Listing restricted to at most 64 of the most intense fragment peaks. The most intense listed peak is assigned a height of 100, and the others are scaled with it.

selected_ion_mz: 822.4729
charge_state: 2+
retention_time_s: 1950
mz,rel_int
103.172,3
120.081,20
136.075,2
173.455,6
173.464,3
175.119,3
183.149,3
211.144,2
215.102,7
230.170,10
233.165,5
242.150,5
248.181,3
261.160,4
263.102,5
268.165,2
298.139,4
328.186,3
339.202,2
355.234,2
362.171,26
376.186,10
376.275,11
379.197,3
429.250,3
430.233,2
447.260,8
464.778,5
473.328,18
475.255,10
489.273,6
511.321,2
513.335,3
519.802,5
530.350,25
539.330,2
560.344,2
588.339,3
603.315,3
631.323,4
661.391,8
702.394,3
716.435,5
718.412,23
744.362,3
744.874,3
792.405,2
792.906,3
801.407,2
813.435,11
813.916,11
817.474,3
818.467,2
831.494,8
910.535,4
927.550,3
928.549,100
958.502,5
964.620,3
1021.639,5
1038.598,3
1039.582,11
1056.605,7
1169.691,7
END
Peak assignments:
376.28 y1 +K(tmt)
473.33 y2 +P
530.35 y3 +G
661.39 y4 +M
718.41 y5 +G
831.49 y6 +L
928.55 y7 +P
464.78 y7²⁺
1056.61 y8 +Q
1169.69 y9 +L
215.10 b2 +VD
362.17 b3 +F
475.26 b4 +I
588.34 b5 +L
1039.58 y8-NH3
447.26 a4
560.34 a5
183.15 internal PL-CO
211.14 internal PL
233.17 internal FI-CO
242.15 internal LQ
261.16 internal FI
263.10 internal DF
268.17 internal PLG
339.20 internal LQP
355.23 internal ILQ
376.19 internal DFI
489.27 internal DFIL
120.08 immonium F
230.17 cleaved tag
Suggested sequence: VDFILQPLGMGPK(tmt) (0.99)
PTMs: a TMT 6/10/11-plex tag on K13
Elemental formula: C74[13C]4H127N16[15N]O19S
Calculated mass: 1642.9319 Da
Error: -0.4 ppm
Bond coverage: 11 of 12
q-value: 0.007
Protein: Carboxypeptidase Z (CPZ, Q66K79)
Position in protein: 577-589
Taxon: Homo sapiens
Order taken from the database: V1-D2

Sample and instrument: Sample from Homo sapiens. Sample conditions: material: sperm from semen; clinical group: normal. The sample was digested using trypsin. Instrument used: Orbitrap Fusion. Fragmentation used: HCD.